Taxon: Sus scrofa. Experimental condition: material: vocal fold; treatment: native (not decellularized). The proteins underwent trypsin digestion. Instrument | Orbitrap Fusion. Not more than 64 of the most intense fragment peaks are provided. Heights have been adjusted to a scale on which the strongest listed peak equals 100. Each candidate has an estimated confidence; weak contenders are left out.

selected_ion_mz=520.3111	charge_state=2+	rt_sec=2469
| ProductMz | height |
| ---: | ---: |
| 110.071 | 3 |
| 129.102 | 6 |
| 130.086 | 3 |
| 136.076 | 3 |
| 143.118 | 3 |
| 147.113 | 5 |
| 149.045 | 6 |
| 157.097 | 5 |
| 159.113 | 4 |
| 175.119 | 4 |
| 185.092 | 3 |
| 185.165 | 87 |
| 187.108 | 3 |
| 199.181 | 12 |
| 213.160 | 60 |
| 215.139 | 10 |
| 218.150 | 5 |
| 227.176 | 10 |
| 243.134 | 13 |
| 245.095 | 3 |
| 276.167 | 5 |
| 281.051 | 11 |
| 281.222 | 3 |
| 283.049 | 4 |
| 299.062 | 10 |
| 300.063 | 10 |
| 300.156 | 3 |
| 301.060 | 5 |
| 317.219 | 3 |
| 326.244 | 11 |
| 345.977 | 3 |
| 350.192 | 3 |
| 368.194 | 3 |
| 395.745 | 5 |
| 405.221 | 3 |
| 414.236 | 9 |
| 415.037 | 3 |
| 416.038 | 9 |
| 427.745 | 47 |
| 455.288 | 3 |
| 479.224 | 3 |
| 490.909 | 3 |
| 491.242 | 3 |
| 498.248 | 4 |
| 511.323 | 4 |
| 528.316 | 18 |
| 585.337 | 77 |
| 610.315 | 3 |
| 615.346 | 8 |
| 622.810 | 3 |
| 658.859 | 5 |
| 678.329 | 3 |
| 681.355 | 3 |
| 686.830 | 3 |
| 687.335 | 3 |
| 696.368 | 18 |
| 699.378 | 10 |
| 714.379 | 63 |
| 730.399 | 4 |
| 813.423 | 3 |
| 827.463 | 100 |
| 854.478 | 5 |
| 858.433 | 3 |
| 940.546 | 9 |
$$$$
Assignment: VLLEGPGGVAK (confident, 99%)
Mods: none | Formula: C47H82N12O14 | Theoretical neutral mass: 1038.6073 Da | Precursor error: +0.3 ppm | Bond coverage: 8 of 10 | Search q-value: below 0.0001 | Protein match: Aspartyl/asparaginyl beta-hydroxylase (ASPH, A0A8D0RSK1) | Protein positions: 74-84 | Species: Sus scrofa | Residues whose order the peaks leave open: P6-G8
Matched peaks:
129.102,y1-18
130.086,y1-17
147.113,y1
157.097,internal-GV
185.165,a2
199.181,internal-LL-28
213.160,b2
215.139,internal-LE-28
218.150,y2
227.176,internal-LL
243.134,internal-LE
300.156,internal-LEG
317.219,y3
326.244,b3
414.236,y9^2
455.288,b4
528.316,y6
585.337,y7
696.368,y8-18
714.379,y8
827.463,y9
940.546,y10